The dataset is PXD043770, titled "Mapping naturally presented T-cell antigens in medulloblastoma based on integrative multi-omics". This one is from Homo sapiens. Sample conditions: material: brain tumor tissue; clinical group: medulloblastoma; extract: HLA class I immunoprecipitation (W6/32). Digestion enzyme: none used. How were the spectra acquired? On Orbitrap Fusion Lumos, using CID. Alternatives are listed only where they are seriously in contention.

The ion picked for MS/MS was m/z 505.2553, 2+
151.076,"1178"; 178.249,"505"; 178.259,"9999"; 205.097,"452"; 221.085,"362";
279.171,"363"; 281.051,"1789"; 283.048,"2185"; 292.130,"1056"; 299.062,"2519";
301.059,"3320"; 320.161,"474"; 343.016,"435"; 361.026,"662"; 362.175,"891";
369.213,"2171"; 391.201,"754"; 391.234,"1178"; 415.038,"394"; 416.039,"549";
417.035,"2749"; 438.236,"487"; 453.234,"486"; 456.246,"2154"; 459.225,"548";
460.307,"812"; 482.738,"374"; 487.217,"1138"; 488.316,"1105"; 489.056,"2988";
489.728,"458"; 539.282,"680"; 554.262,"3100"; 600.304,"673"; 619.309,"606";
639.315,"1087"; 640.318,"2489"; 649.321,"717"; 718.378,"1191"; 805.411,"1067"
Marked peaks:
  205.097 y1
  292.130 y2
  391.201 y3
  438.236 b5-H2O
  456.246 b5
  554.262 y4
  619.309 b6
  718.378 b7
  805.411 b8
ID: EVVGAYVSW
Probability: 0.95
Mods: none
Calculated mass: 1008.4916 Da
Precursor error: +4.4 ppm
Explained intensity: 19%
Cleavages seen: 4 of 8
From protein: Exportin-T (XPOT, O43592)
Residues: 207-215
Measured neutral mass: 1008.496 Da
Residues whose order the peaks leave open: E1-A5